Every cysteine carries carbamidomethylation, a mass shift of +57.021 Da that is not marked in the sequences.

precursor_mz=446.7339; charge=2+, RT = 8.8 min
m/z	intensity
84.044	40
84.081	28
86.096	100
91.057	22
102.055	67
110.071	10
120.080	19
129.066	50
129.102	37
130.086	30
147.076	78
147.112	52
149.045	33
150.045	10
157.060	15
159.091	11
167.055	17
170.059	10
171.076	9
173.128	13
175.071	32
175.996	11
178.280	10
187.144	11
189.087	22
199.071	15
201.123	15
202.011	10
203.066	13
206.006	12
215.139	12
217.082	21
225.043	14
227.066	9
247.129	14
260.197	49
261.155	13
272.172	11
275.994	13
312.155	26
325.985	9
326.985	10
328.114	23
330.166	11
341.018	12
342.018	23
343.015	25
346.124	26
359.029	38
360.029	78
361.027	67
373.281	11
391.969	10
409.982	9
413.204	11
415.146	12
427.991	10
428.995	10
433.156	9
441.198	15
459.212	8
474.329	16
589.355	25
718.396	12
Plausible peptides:
* SSEDTLLK (99%)
Molecular formula: C37H65N9O16; Precursor error: -1.9 ppm; From protein: Ubiquitin carboxyl-terminal hydrolase isozyme L1 (UCHL1, P09936); Residues: 188-195; Termini: one end was not made by the enzyme; Order not shown by the fragments: none
Peak labels:
84.044	40	Imm-E-H2O
84.081	28	Imm-K-NH3
86.096	100	Imm-L/I
91.057	22	n/a
102.055	67	Imm-E
110.071	10	n/a
120.080	19	n/a
129.066	50	n/a
129.102	37	y1-H2O+
130.086	30	y1-NH3+
147.076	78	a2+
147.112	52	y1+
149.045	33	n/a
150.045	10	n/a
157.060	15	b2-H2O+
159.091	11	n/a
167.055	17	n/a
170.059	10	n/a
171.076	9	n/a
173.128	13	n/a
175.071	32	b2+
175.996	11	n/a
178.280	10	n/a
187.144	11	n/a
189.087	22	n/a
199.071	15	n/a
201.123	15	n/a
202.011	10	n/a
203.066	13	n/a
206.006	12	n/a
215.139	12	n/a
217.082	21	n/a
225.043	14	n/a
227.066	9	n/a
247.129	14	n/a
260.197	49	y2+
261.155	13	n/a
272.172	11	n/a
275.994	13	n/a
312.155	26	internal-DTL-H2O
325.985	9	n/a
326.985	10	n/a
328.114	23	internal-EDT-H2O
330.166	11	internal-DTL
341.018	12	n/a
342.018	23	n/a
343.015	25	n/a
346.124	26	internal-EDT
359.029	38	n/a
360.029	78	n/a
361.027	67	n/a
373.281	11	y3+
391.969	10	n/a
409.982	9	n/a
413.204	11	n/a
415.146	12	n/a
427.991	10	n/a
428.995	10	n/a
433.156	9	internal-SEDT
441.198	15	n/a
459.212	8	internal-EDTL
474.329	16	y4+
589.355	25	y5+
718.396	12	y6+

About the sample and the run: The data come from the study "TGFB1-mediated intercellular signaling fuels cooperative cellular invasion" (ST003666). This sample is of Homo sapiens origin. Recorded for this sample: material: conditioned medium; strain: leader subpopulation. The peptides result from digestion with trypsin. Acquisition details: instrument Thermo Orbitrap Fusion Lumos Tribrid, fragmentation HCD.